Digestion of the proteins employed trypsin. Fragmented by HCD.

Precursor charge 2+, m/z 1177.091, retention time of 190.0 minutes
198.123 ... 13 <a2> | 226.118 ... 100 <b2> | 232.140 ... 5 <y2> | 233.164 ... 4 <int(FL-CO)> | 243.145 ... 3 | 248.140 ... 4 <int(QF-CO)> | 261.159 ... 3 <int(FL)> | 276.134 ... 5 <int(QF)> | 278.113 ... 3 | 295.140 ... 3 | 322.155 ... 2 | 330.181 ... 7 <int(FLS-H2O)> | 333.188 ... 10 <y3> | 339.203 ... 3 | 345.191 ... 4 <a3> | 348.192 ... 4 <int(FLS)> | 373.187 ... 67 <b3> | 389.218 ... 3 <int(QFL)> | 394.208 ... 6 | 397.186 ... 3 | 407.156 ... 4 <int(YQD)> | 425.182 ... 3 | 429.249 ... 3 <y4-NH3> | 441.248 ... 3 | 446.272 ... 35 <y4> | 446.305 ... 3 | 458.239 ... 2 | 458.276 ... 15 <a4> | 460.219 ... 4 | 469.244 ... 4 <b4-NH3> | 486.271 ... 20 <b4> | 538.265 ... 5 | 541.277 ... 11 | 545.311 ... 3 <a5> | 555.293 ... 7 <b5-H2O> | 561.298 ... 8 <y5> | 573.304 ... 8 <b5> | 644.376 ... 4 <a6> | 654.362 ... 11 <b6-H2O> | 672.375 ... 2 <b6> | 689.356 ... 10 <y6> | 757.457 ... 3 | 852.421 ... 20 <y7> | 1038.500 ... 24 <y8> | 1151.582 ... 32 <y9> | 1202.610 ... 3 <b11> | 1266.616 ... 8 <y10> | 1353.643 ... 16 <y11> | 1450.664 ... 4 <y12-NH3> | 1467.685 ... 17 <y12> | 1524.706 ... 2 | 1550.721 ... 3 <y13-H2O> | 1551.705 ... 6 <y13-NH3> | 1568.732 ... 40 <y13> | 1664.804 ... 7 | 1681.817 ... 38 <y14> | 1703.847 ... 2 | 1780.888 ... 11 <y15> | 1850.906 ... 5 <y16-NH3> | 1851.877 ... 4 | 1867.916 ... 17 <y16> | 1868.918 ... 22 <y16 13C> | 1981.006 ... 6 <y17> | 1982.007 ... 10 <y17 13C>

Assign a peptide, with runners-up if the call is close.
PQFLSVLTNSDIWYQDITGR
Probability: 0.99